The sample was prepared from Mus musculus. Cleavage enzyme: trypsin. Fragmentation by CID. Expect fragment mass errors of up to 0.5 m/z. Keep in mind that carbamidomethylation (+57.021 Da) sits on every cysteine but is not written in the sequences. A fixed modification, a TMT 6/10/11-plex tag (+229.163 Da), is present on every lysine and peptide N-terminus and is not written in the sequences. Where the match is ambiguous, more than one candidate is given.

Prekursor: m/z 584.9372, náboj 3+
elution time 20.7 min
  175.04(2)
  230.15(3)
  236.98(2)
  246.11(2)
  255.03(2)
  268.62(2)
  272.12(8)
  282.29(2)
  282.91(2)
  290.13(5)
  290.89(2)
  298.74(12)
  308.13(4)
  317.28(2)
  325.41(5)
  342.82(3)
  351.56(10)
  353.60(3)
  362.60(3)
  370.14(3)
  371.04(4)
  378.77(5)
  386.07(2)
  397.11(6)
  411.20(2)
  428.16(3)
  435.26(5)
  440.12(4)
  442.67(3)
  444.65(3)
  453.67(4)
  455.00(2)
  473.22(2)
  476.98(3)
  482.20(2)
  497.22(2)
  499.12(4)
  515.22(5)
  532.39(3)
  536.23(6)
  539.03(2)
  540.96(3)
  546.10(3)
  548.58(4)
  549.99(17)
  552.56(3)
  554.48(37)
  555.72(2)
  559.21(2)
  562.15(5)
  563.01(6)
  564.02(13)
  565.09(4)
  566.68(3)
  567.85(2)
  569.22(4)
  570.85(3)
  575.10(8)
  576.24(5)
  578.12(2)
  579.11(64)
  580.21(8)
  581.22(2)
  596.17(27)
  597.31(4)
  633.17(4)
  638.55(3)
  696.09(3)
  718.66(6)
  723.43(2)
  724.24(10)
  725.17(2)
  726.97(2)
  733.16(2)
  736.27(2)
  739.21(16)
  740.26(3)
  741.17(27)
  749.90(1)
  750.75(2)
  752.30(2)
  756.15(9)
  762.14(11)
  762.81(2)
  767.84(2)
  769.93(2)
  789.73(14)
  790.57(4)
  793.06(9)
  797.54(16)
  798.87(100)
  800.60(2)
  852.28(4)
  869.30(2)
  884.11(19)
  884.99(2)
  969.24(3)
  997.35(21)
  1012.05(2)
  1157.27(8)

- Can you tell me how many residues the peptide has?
  12 amino acid residues.

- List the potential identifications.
  SCSCCLCPARPR
How sure: confident

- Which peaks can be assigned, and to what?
  255.03 (y2-NH3+), 272.12 (y2+), 298.74 (y5++), 378.77 (y6++), 428.16 (y3+), 435.26 (y7++), 476.98 (b2+), 515.22 (y8++), 546.10 (b3-H2O+), 564.02 (b3+), 565.09 (b3+ 13C), 596.17 (y5+), 597.31 (y5+ 13C), 718.66 (y11++), 724.24 (b4+), 725.17 (b4+ 13C), 739.21 (y6-NH3+), 740.26 (y6-NH3+ 13C), 741.17 (b10++), 756.15 (y6+), 789.73 (b11++), 869.30 (y7+), 884.11 (b5+), 884.99 (b5+ 13C), 997.35 (b6+), 1157.27 (b7+)

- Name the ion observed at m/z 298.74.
  The peak at m/z 298.74 is the ion y5++, which here means the last 5 residues (PARPR), charge 2+.

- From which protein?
  Diacylglycerol lipase-alpha (Dagla, Q6WQJ1), residues 323 to 334.

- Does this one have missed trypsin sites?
  None were missed.

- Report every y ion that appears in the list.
  y2, y3, y5, y6, y7, y8 and y11.